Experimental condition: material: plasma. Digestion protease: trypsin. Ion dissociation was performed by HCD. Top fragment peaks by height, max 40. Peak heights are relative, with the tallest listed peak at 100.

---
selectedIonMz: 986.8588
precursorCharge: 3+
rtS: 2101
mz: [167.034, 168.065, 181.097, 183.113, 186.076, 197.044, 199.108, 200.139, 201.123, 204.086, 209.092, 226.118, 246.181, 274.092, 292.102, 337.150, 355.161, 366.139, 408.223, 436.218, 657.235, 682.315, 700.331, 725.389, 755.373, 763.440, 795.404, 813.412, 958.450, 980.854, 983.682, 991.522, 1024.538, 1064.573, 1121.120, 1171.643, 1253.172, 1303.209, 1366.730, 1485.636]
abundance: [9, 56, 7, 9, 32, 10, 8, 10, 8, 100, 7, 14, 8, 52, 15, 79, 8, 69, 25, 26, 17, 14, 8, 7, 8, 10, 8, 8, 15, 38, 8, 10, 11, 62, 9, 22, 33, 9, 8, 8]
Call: EPQVYTLPPSRDELTKNQVSLTCLVK
Chance of being right: 0.90
Modified residues: none
Molecular formula: C130H216N34O42S
Precursor error: +0.5 ppm
Explained intensity: 40%
Bond coverage: 9 of 25
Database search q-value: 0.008
Observed mass: 2957.555 Da
Residues the ladder does not order: E1-P2, P8-L14, T15-V19, S20-L24, V25-K26
Peaks accounted for:
ion	m/z
a2+	199.108
b2-H2O+	209.092
y2+	246.181
b3-H2O+	337.150
b3+	355.161
b4-H2O+	436.218
PPSRDE internal	682.315
b6-H2O+	700.331
y7+	763.440
b14++	813.412
parent-H2O+++	980.854
y19++	1064.573
y20++	1121.120
y21++	1171.643
y22++	1253.172
y24++	1366.730